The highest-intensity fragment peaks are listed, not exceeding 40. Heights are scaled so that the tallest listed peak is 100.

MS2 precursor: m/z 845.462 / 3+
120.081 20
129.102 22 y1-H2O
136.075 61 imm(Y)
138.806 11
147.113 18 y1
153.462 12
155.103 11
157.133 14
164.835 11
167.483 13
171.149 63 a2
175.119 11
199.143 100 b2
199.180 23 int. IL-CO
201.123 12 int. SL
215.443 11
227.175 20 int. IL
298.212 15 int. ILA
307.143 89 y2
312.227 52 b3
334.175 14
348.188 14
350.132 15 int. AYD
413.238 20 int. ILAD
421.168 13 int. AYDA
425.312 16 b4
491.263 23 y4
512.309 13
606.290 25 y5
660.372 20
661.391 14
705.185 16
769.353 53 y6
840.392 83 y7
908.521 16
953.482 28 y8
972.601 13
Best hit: VVILADPMLATGSSLLLAYDAIC[Carbamidomethyl]K, fairly high, 90%
Modifications: carbamidomethylation on C23
Monoisotopic mass: 2533.3536 Da
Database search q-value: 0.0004
From protein: uracil phosphoribosyltransferase (TRIADDRAFT_19984, B3RI24)
Protein positions: 137-160
Neutral mass: 2533.364 Da

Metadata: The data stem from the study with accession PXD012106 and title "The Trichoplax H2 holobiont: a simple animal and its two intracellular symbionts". The sample was taken from Trichoplax sp. H2. Experimental condition: material: whole animals. The digestion used trypsin. Spectra were acquired by HCD fragmentation; the instrument was Q Exactive.